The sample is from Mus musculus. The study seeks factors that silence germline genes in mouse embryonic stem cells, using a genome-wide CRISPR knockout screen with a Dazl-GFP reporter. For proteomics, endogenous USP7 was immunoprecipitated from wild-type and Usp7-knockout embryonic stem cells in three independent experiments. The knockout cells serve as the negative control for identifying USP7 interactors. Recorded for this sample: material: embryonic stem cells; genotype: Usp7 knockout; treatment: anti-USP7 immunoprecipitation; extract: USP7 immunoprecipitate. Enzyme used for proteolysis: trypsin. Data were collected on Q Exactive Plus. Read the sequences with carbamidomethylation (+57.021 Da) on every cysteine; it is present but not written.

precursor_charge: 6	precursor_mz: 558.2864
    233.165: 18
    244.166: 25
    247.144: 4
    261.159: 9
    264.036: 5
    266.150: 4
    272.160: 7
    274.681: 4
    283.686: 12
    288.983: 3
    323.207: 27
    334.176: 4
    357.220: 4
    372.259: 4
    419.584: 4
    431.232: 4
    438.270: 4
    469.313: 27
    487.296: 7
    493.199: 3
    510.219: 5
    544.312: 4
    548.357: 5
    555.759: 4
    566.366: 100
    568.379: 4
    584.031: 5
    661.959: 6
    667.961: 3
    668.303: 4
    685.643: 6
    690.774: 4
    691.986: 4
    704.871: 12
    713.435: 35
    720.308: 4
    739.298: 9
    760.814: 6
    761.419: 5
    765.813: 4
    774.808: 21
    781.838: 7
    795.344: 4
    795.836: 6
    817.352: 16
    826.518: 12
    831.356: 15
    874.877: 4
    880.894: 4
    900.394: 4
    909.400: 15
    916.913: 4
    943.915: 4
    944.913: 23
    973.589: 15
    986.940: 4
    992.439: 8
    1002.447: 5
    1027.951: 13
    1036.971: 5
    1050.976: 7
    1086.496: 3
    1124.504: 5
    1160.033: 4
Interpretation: TVAPSTCSKPTCPPPELLGGPSVFIFPPKPK, carrying a potassium ion in place of a proton (+37.956 Da) at an undetermined site, low, 40%
Matched peaks: 233.165: int FI-CO | 244.166: y2 | 247.144: int VF | 261.159: int FI | 272.160: b3 | 283.686: y5++ | 323.207: int PPK | 334.176: int SVF | 357.220: y6++ | 372.259: y3 | 419.584: y11+++ | 431.232: int PSVF | 469.313: y4 | 487.296: y8++ | 544.312: int PSVFI | 566.366: y5 | 713.435: y6 | 826.518: y7 | 874.877: b16++ | 973.589: y8